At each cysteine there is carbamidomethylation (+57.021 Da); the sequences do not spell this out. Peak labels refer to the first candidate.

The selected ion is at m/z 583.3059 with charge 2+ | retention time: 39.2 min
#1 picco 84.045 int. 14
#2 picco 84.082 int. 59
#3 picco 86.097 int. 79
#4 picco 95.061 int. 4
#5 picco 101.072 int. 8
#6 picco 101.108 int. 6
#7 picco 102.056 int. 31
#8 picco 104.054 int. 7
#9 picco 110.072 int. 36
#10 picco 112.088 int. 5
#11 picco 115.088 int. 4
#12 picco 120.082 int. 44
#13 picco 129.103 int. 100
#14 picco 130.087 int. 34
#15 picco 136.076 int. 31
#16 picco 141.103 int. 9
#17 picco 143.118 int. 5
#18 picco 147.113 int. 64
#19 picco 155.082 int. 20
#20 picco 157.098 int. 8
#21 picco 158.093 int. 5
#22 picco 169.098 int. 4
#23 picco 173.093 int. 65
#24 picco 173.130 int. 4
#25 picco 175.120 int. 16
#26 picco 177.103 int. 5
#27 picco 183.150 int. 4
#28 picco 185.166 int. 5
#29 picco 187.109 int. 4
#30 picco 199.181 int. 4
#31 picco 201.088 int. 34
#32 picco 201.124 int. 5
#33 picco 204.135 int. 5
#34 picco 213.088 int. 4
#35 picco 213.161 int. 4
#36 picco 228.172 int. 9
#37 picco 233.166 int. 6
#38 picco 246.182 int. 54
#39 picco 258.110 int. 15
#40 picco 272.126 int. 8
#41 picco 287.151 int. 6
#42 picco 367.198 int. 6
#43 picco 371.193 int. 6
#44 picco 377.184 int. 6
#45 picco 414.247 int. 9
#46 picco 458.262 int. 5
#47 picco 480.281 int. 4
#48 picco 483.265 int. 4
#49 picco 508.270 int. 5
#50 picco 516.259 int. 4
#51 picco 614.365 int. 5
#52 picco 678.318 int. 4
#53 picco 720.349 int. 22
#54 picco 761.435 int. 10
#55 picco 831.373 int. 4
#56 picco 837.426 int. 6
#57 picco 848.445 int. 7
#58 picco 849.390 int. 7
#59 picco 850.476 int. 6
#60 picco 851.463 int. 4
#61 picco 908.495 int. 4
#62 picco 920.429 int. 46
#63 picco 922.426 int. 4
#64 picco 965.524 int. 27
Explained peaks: 129.103 is y1-H2O+, 173.093 is a2+, 147.113 is y1+, 84.082 is imm. K-NH3, 246.182 is y2+, 920.429 is b8+, 120.082 is imm. F, 201.088 is b2+, 130.087 is y1-NH3+, 102.056 is imm. E, 965.524 is y8+, 258.110 is b3+, 84.045 is imm. E-H2O, 761.435 is y6+, 228.172 is y2-H2O+, 101.108 is imm. K, 614.365 is y5+, 508.270 is internal GFFR, 458.262 is y4+, 112.088 is imm. R-NH3, 516.259 is internal FRPD, 483.265 is y8++, 908.495 is y7+
Proposed sequence: AEGFFRPDVK
Certainty: 99%
Modifications: none
Explained intensity: 62%
Bonds covered: 7 of 9
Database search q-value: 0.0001
Measured neutral mass: 1164.597 Da
Order taken from the database: A1-E2, P7-D8

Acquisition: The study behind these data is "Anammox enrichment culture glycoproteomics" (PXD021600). The study's record names Candidatus Kuenenia stuttgartensis and Candidatus Brocadia sapporoensis. Conditions of this sample: material: enrichment culture biomass. Protease: trypsin. Instrument used: Q Exactive. Fragmentation used: HCD.